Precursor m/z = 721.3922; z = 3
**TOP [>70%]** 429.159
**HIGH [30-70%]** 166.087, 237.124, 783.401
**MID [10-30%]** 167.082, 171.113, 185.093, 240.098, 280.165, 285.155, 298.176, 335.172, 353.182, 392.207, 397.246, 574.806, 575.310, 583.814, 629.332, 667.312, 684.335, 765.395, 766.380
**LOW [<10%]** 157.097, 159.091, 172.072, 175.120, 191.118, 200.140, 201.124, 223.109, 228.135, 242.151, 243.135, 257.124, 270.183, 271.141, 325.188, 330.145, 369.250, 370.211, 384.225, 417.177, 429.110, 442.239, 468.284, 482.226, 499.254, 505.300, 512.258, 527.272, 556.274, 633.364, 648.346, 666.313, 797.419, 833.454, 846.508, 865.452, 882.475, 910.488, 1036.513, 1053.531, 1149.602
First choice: QQLEGQVVGNLLSYPSIVAF - 0.99
PTMs: none; Chemical formula: C99H156N24O30; Cleavages seen: 11 of 19; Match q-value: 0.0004; Source protein: Vitellogenin B (A0A4Y5R7W2); Residues: 408-427; Peptide ends: one end was not made by the enzyme
Peak assignments: internal-VG (157.097) | y1 (166.087) | internal-PS-H2O (167.082) | internal-VA (171.113) | internal-GN (172.072) | internal-PS (185.093) | internal-QV-CO (200.140) | internal-LS (201.124) | internal-QV (228.135) | y2 (237.124) | b2-NH3 (240.098) | internal-QL (242.151) | internal-LE (243.135) | b2 (257.124) | internal-VGN (271.141) | internal-PSI-H2O (280.165) | internal-GQV (285.155) | internal-PSI (298.176) | b3-NH3 (353.182) | b3 (370.211) | internal-GQVV (384.225) | internal-PSIV (397.246) | internal-PSIVA (468.284) | b4-NH3 (482.226) | b4 (499.254) | b5 (556.274) | y6 (633.364) | b6-H2O (666.313) | b6-NH3 (667.312) | b6 (684.335) | b7-H2O (765.395) | b7-NH3 (766.380) | b7 (783.401) | b8-NH3 (865.452) | b8 (882.475) | b10-NH3 (1036.513) | b10 (1053.531) | b11-NH3 (1149.602)

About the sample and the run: Sample conditions: material: dried whole insect powder. Proteins were digested with trypsin. Source instrument: Q Exactive HF.